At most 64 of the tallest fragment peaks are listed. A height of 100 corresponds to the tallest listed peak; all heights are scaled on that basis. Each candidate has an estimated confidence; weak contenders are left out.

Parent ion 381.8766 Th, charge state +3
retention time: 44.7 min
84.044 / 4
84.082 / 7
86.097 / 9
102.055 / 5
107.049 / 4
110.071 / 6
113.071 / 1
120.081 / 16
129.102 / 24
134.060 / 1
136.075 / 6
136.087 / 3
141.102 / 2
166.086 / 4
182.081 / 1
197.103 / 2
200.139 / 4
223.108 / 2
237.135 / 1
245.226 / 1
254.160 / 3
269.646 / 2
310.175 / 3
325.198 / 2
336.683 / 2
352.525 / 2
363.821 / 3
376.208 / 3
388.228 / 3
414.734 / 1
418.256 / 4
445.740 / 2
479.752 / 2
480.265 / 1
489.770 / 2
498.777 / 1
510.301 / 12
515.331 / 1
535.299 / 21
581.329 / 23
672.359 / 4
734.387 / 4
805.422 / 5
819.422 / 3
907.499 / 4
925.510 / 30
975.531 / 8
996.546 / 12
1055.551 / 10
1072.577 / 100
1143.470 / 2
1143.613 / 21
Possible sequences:
* APRFHGRVGF, very high, 99%
Modified residues: none; Explained intensity: 54%; Protein match: Immunoglobulin superfamily member 11 (IGSF11, Q5DX21); Position in protein: 85-94; Organism: Homo sapiens; Measured neutral mass: 1142.608 Da; Order taken from the database: G6-V8
Ion assignments:
  110.07 immonium H
  120.08 immonium F
  141.10 a2+
  166.09 y1+
  223.11 y2+
  254.16 internal PR
  325.20 b3+
  336.68 y6++
  479.75 y8-NH3++
  489.77 b9++
  535.30 y5+
  672.36 y6+
  805.42 b7-NH3+
  819.42 y7+
  975.53 y8+
  1055.55 y9-NH3+
  1072.58 y9+
  1143.61 precursor+

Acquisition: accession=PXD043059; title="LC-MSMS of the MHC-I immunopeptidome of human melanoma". Taxon: Homo sapiens. Conditions of this sample: extract: MHC class I immunoprecipitated peptides. Protease: none. Data acquired on orbitrap.